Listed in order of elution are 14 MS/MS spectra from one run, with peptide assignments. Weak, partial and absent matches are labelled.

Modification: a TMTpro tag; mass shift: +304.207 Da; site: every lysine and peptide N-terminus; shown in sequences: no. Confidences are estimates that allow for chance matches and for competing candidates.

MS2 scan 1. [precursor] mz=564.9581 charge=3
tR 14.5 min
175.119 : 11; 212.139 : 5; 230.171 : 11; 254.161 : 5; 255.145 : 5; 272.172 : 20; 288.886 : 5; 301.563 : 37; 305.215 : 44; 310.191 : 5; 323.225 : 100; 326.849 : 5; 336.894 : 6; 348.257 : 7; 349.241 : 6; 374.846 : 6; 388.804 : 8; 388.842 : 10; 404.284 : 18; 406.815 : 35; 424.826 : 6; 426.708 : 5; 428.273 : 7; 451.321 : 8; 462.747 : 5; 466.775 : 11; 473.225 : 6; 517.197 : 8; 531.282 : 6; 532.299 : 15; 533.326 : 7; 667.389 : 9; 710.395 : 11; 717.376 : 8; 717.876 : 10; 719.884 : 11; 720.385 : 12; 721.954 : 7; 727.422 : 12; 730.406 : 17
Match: VES[+79.9663]QHGIERPR picked at isotope +1 (99%)
Theoretical neutral mass: 1690.8477 Da; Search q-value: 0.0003; Precursor neutral mass: 1691.852 Da (M+1 peak)
Assignments: 175.119 (y1), 272.172 (y2), 428.273 (y3), 727.422 (y6), 404.284 (b1), 533.326 (b2), 254.161 (y2-H2O), 255.145 (y2-NH3), 710.395 (y6-NH3), 531.282 (y9-H3PO4²⁺), 730.406 (b4-H3PO4), 462.747 (b6-H3PO4²⁺), 305.215 (tag ion)

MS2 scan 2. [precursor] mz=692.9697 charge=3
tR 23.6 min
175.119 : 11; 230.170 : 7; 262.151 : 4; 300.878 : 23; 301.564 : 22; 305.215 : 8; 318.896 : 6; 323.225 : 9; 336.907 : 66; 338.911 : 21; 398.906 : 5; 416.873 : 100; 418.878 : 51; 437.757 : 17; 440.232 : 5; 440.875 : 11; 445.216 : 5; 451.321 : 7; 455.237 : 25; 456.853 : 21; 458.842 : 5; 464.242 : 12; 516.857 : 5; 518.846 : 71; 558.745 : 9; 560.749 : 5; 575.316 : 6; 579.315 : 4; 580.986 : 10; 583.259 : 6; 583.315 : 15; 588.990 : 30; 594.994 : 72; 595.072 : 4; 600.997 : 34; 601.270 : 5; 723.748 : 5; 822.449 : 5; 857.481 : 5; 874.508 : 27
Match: RGLQDGLRS[+79.9663]S[+79.9663]S[+79.9663]NSR (65%); alternatively RGLQDGLRS[+79.9663]S[+79.9663]SNS[+79.9663]R (10%)
The site of the modification is ambiguous.
Precursor neutral mass: 2075.887 Da
Assignments, taking the likeliest candidate: 175.119 (y1), 262.151 (y2), 723.748 (y11²⁺), 874.508 (b5), 437.757 (b5²⁺), 445.216 (y4-H3PO4), 857.481 (b5-NH3), 305.215 (tag ion)

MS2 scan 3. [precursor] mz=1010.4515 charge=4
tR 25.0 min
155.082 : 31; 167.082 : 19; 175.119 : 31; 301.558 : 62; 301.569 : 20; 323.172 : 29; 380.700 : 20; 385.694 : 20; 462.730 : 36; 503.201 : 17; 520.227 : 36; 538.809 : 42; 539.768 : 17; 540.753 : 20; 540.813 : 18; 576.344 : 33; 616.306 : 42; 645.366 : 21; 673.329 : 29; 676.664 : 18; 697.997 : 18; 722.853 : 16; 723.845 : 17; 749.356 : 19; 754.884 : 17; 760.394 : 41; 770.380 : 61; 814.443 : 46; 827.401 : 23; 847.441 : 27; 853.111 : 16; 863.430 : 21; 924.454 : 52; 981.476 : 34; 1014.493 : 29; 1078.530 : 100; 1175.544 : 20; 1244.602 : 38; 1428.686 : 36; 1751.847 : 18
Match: RDS[+79.9663]DM[+15.9949]ASHIQQPGGHGNPGPAPSPS[+79.9663]PGPGPGPGASER picked at isotope +2 (90%)
Theoretical neutral mass: 4035.7645 Da; Precursor neutral mass: 4037.777 Da (M+2 peak)
Assignments: 175.119 (y1), 616.306 (y6), 673.329 (y7), 770.380 (y8), 385.694 (y8²⁺), 827.401 (y9), 924.454 (y10), 462.730 (y10²⁺), 981.476 (y11), 1078.530 (y12), 539.768 (y12²⁺), 576.344 (b2), 503.201 (b5²⁺), 1244.602 (y14-H3PO4), 1428.686 (y16-H3PO4), 645.366 (b3-H3PO4), 760.394 (b4-H3PO4), 380.700 (b4-H3PO4²⁺), 155.082 (int(PG)), 323.172 (int(PGPA)), 520.227 (int(PGGHGN))

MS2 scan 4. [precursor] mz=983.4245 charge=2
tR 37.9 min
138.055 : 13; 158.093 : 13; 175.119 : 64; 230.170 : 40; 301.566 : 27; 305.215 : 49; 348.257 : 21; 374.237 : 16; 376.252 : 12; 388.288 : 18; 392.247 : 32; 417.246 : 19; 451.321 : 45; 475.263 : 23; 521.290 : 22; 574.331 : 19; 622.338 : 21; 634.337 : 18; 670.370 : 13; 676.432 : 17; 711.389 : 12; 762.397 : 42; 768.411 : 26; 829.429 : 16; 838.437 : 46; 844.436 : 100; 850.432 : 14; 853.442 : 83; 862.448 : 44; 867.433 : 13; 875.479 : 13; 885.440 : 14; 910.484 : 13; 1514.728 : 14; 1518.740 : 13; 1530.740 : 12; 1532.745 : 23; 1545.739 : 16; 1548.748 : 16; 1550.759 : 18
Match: SETGSTIS[+79.9663]M[+15.9949]SS[+79.9663]LER picked at isotope +1 (25%); alternatively SETGSTISM[+15.9949]S[+79.9663]S[+79.9663]LER picked at isotope +1 (10%); alternatively SETGSTIS[+79.9663]M[+15.9949]S[+79.9663]SLER picked at isotope +1 (10%); alternatively SETGS[+79.9663]TISM[+15.9949]SS[+79.9663]LER picked at isotope +1 (5%)
The site of the modification is ambiguous.
Precursor neutral mass: 1964.834 Da (M+1 peak)
Assignments, taking the likeliest candidate: 175.119 (y1), 417.246 (y3), 392.247 (b1), 521.290 (b2), 622.338 (b3), 867.433 (b6), 158.093 (y1-NH3), 305.215 (tag ion)

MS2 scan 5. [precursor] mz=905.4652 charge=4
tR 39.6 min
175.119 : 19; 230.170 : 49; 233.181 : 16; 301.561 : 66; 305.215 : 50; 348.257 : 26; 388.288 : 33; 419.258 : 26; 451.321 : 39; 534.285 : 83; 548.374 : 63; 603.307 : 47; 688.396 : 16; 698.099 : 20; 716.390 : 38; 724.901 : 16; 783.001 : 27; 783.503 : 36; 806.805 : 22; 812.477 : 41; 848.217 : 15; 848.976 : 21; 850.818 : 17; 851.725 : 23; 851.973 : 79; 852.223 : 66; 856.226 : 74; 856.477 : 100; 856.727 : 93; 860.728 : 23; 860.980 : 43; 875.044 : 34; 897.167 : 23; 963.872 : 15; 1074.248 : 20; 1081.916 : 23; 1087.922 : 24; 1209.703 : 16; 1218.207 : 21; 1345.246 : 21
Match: NDS[+79.9663]LSS[+79.9663]DQSESVRPSPPKPHRPK picked at isotope +1 (35%); alternatively NDS[+79.9663]LS[+79.9663]SDQSESVRPSPPKPHRPK picked at isotope +1 (25%); alternatively NDS[+79.9663]LSSDQS[+79.9663]ESVRPSPPKPHRPK picked at isotope +1 (10%); alternatively NDS[+79.9663]LSSDQSES[+79.9663]VRPSPPKPHRPK picked at isotope +1 (10%)
The site of the modification is ambiguous.
Precursor neutral mass: 3617.832 Da (M+1 peak)
Assignments, taking the likeliest candidate: 451.321 (y1), 548.374 (y2), 783.001 (y8²⁺), 875.044 (y10²⁺), 1218.207 (y16²⁺), 812.477 (y16³⁺), 850.818 (y17³⁺), 419.258 (b1), 534.285 (b2), 1209.703 (y16-NH3²⁺), 603.307 (b3-H3PO4), 716.390 (b4-H3PO4), 305.215 (tag ion), 783.503 (y8²⁺+i)

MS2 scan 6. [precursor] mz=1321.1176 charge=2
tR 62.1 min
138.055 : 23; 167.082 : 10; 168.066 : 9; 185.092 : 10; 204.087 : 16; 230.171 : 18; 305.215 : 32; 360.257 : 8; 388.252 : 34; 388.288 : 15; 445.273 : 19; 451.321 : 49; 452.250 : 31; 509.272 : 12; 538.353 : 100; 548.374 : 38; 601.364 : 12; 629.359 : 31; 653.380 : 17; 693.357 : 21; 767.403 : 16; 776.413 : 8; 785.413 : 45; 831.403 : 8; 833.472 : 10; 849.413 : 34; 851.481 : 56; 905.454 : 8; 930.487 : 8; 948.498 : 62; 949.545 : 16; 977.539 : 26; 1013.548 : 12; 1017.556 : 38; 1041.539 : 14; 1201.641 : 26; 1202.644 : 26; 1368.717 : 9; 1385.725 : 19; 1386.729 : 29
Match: M[+15.9949]GPSSS[+79.9663]PIPSPSPS[+79.9663]PTDSK picked at isotope +1 (75%); alternatively M[+15.9949]GPSS[+79.9663]SPIPSPSPS[+79.9663]PTDSK picked at isotope +1 (20%)
The site of the modification is ambiguous.
Precursor neutral mass: 2640.221 Da (M+1 peak)
Assignments, taking the likeliest candidate: 451.321 (y1), 538.353 (y2), 653.380 (y3), 851.481 (y5), 452.250 (b1), 509.272 (b2), 693.357 (b4), 833.472 (y5-H2O), 1017.556 (y7-H3PO4), 1201.641 (y9-H3PO4), 1385.725 (y11-H3PO4), 445.273 (b2-CH4SO), 629.359 (b4-CH4SO), 849.413 (b6-H3PO4), 167.082 (int(PS-H2O)), 185.092 (int(PS)), 305.215 (tag ion), 1202.644 (y9-H3PO4+i), 1386.729 (y11-H3PO4+i)

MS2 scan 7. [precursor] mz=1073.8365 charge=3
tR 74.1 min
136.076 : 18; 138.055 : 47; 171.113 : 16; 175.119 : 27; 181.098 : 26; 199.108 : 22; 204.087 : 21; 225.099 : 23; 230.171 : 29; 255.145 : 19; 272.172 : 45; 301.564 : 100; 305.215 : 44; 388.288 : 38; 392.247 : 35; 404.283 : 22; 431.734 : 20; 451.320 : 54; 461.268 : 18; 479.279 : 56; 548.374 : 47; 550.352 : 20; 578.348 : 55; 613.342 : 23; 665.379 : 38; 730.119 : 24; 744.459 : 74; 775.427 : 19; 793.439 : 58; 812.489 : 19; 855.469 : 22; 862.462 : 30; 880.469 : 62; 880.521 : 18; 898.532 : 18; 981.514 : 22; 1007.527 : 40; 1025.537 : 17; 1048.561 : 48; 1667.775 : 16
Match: SSVSQSPAPTYPSDSHYTS[+79.9663]LEQNVPR picked at isotope +1 (45%); alternatively SSVSQSPAPTYPSDSHYT[+79.9663]SLEQNVPR picked at isotope +1 (35%)
The site of the modification is ambiguous.
Precursor neutral mass: 3218.488 Da (M+1 peak)
Assignments, taking the likeliest candidate: 175.119 (y1), 272.172 (y2), 613.342 (y5), 855.469 (y7), 392.247 (b1), 479.279 (b2), 578.348 (b3), 665.379 (b4), 793.439 (b5), 880.469 (b6), 1048.561 (b8), 255.145 (y2-NH3), 1025.537 (y9-H3PO4), 461.268 (b2-H2O), 775.427 (b5-H2O), 862.462 (b6-H2O), 550.352 (a3), 171.113 (int(PT-CO)), 181.098 (int(PT-H2O)), 199.108 (int(PT)), 225.099 (int(SH)), 136.076 (Imm-Y), 305.215 (tag ion)

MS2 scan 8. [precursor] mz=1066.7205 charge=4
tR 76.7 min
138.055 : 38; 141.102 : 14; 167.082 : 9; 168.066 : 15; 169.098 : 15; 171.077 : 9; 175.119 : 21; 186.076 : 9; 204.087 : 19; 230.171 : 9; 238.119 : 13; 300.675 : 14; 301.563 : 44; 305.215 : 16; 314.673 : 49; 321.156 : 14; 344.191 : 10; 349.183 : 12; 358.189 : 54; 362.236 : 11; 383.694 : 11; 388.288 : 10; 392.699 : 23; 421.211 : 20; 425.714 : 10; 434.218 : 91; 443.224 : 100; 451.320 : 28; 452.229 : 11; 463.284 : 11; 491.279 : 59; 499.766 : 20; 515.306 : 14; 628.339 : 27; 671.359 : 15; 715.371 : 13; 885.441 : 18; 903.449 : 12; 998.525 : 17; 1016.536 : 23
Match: GEHSSTLPAST[+79.9663]PSYTSGTSPTSLSSLEEDSDSS[+79.9663]PSRR picked at isotope +2 (45%); alternatively GEHSSTLPAST[+79.9663]PSYTSGTSPTSLSSLEEDSDS[+79.9663]SPSRR picked at isotope +2 (10%); alternatively GEHSSTLPASTPS[+79.9663]YTSGTSPTSLSSLEEDSDSS[+79.9663]PSRR picked at isotope +2 (10%)
The site of the modification is ambiguous.
Precursor neutral mass: 4262.853 Da (M+2 peak)
Assignments, taking the likeliest candidate: 175.119 (y1), 515.306 (y4), 362.236 (b1), 491.279 (b2), 628.339 (b3), 314.673 (b3²⁺), 715.371 (b4), 358.189 (b4²⁺), 903.449 (b6), 452.229 (b6²⁺), 1016.536 (b7), 671.359 (y6-H3PO4), 349.183 (b4-H2O²⁺), 392.699 (b5-H2O²⁺), 885.441 (b6-H2O), 443.224 (b6-H2O²⁺), 998.525 (b7-H2O), 499.766 (b7-H2O²⁺), 463.284 (a2), 141.102 (int(PA-CO)), 169.098 (int(PA)), 305.215 (tag ion)

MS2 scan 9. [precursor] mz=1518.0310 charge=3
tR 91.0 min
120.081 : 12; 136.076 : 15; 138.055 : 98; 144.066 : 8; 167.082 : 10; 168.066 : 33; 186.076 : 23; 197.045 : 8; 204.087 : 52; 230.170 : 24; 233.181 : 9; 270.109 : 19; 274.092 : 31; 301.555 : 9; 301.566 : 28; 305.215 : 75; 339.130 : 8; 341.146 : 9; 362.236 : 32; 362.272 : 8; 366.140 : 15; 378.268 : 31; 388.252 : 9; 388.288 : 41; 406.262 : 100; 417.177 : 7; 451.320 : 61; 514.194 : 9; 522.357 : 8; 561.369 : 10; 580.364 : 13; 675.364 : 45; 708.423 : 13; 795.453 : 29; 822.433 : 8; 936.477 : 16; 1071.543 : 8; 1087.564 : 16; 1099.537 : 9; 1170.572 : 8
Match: TPGDFNYAYQKPENAAGS[+79.9663]PDEEDYDYESQEK picked at isotope +2 (75%); alternatively TPGDFNYAY[+79.9663]QKPENAAGSPDEEDYDYESQEK picked at isotope +2 (10%); alternatively TPGDFNYAYQKPENAAGSPDEEDY[+79.9663]DYESQEK picked at isotope +2 (5%)
The site of the modification is ambiguous.
Precursor neutral mass: 4551.071 Da (M+2 peak)
Assignments, taking the likeliest candidate: 451.320 (y1), 580.364 (y2), 708.423 (y3), 795.453 (y4), 1087.564 (y6), 406.262 (b1), 675.364 (b4), 822.433 (b5), 936.477 (b6), 1099.537 (b7), 1170.572 (b8), 378.268 (a1), 1071.543 (a7), 270.109 (int(PGD)), 341.146 (int(PEN)), 417.177 (int(PGDF)), 120.081 (Imm-F), 136.076 (Imm-Y), 305.215 (tag ion)

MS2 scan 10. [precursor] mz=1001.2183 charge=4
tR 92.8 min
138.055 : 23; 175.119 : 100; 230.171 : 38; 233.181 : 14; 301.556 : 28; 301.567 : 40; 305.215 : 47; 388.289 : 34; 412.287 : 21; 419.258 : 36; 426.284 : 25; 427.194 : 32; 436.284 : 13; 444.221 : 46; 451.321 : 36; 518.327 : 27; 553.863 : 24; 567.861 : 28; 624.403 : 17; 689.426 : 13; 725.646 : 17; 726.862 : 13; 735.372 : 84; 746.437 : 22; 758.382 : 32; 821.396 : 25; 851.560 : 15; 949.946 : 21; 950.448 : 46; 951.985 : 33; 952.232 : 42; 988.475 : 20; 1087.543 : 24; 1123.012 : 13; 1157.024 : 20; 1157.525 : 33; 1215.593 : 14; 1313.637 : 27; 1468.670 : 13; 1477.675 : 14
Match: NKPSVLEDS[+79.9663]S[+79.9663]FEGAEGDRPEVTESINPGDR picked at isotope +2 (98%)
Theoretical neutral mass: 3998.8433 Da; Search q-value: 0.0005; Precursor neutral mass: 4000.844 Da (M+2 peak)
Assignments: 175.119 (y1), 444.221 (y4), 758.382 (y7), 988.475 (y9), 1087.543 (y10), 1313.637 (y12), 735.372 (y13²⁺), 821.396 (y15²⁺), 949.946 (y18²⁺), 419.258 (b1), 851.560 (b2), 426.284 (b2²⁺), 518.327 (b4²⁺), 567.861 (b5²⁺), 624.403 (b6²⁺), 746.437 (b8²⁺), 427.194 (y4-NH3), 726.862 (y13-NH3²⁺), 305.215 (tag ion), 950.448 (y18²⁺+i)

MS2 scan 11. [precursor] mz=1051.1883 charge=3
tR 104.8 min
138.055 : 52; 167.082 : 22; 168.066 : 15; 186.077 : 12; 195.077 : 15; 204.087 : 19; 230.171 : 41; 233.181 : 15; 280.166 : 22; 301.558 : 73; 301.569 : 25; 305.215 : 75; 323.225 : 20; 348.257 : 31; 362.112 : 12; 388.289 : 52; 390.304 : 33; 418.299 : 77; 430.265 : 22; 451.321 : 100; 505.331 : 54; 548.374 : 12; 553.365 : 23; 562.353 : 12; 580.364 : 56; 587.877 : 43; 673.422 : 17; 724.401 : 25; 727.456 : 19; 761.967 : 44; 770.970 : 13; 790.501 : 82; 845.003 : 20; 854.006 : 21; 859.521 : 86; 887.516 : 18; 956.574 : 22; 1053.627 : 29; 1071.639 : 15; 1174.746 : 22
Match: LSPAKS[+79.9663]PSLS[+79.9663]PS[+79.9663]PPS[+79.9663]PIEK (65%); alternatively LSPAKS[+79.9663]PS[+79.9663]LS[+79.9663]PSPPS[+79.9663]PIEK (15%); alternatively LSPAKS[+79.9663]PS[+79.9663]LSPS[+79.9663]PPS[+79.9663]PIEK (15%)
The site of the modification is ambiguous.
Precursor neutral mass: 3150.543 Da
Assignments, taking the likeliest candidate: 451.321 (y1), 580.364 (y2), 790.501 (y4), 418.299 (b1), 505.331 (b2), 673.422 (b4), 553.365 (b5²⁺), 562.353 (y2-H2O), 859.521 (y5-H3PO4), 430.265 (y5-H3PO4²⁺), 956.574 (y6-H3PO4), 1053.627 (y7-H3PO4), 1174.746 (b6-H3PO4), 587.877 (b6-H3PO4²⁺), 390.304 (a1), 362.112 (int(PS[+79.9663]P)), 305.215 (tag ion)

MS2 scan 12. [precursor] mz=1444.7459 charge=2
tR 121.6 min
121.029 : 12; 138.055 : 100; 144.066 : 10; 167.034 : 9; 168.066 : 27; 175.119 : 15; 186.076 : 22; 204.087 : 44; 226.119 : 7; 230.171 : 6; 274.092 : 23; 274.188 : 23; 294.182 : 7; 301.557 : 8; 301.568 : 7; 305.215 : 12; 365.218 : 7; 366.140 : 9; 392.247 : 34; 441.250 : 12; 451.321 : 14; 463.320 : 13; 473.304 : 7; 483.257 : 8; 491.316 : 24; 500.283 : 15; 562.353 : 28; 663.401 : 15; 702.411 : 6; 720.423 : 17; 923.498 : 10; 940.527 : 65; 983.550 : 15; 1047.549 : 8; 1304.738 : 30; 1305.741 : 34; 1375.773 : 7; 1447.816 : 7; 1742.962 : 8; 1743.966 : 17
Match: SVATGPM[+15.9949]T[+79.9663]PQAAAPPAVPPVFPEVR picked at isotope +1 (99%)
Theoretical neutral mass: 2886.4676 Da; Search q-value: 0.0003; Precursor neutral mass: 2887.477 Da (M+1 peak)
Assignments: 175.119 (y1), 274.188 (y2), 500.283 (y4), 940.527 (y8), 1304.738 (y12), 1375.773 (y13), 1742.962 (y17), 392.247 (b1), 491.316 (b2), 562.353 (b3), 663.401 (b4), 720.423 (b5), 483.257 (y4-NH3), 923.498 (y8-NH3), 473.304 (b2-H2O), 702.411 (b5-H2O), 1047.549 (b8-H3PO4), 463.320 (a2), 226.119 (int(PQ)), 294.182 (int(VPP)), 365.218 (int(PPAV)), 441.250 (int(PPVF)), 305.215 (tag ion), 1305.741 (y12+i), 1743.966 (y17+i)

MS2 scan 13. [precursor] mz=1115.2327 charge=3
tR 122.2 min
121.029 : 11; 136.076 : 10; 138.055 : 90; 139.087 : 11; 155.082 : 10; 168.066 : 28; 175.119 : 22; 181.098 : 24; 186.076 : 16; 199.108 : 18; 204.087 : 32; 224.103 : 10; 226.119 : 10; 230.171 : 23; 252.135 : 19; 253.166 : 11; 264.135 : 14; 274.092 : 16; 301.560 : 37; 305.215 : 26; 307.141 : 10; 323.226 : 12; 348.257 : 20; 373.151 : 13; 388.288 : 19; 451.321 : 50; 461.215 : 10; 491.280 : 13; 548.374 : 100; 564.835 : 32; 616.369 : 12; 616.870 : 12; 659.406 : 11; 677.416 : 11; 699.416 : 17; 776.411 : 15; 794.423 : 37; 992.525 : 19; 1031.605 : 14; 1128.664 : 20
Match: ADTTTPTPTAILAPGS[+79.9663]PAS[+79.9663]PPGSLEPK picked at isotope +1 (30%); alternatively ADTTTPTPT[+79.9663]AILAPGSPAS[+79.9663]PPGSLEPK picked at isotope +1 (25%); alternatively ADTTTPTPT[+79.9663]AILAPGS[+79.9663]PASPPGSLEPK picked at isotope +1 (25%)
The site of the modification is ambiguous.
Precursor neutral mass: 3342.676 Da (M+1 peak)
Assignments, taking the likeliest candidate: 451.321 (y1), 548.374 (y2), 677.416 (y3), 1031.605 (y7), 1128.664 (y8), 564.835 (y8²⁺), 491.280 (b2), 794.423 (b5), 992.525 (b7), 659.406 (y3-H2O), 776.411 (b5-H2O), 348.257 (a1), 226.119 (int(APG)), 252.135 (int(PPG)), 305.215 (tag ion)

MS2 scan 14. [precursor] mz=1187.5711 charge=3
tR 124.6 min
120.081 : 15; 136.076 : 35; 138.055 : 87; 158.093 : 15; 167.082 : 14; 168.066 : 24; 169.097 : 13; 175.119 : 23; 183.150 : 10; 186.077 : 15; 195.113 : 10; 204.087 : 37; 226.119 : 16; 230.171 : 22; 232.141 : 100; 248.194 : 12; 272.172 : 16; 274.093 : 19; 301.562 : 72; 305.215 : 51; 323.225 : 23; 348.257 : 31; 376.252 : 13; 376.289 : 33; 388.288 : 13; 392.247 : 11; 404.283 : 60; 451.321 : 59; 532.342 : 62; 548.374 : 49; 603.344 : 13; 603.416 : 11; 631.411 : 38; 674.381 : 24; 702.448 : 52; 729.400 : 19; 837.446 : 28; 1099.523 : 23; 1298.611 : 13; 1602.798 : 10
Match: VQVAPLQGS[+79.9663]PPLS[+79.9663]HDDRGFEVIEEFDGR picked at isotope +2 (60%)
Precursor neutral mass: 3559.691 Da (M+2 peak)
Assignments: 175.119 (y1), 232.141 (y2), 404.283 (b1), 532.342 (b2), 631.411 (b3), 702.448 (b4), 158.093 (y1-NH3), 376.289 (a1), 603.416 (a3), 120.081 (Imm-F), 305.215 (tag ion)

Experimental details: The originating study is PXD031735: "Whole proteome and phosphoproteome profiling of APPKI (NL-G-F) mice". Sample source (organism): Mus musculus. The sample: material: brain. Digest: trypsin. Acquisition: HCD on Q Exactive HF.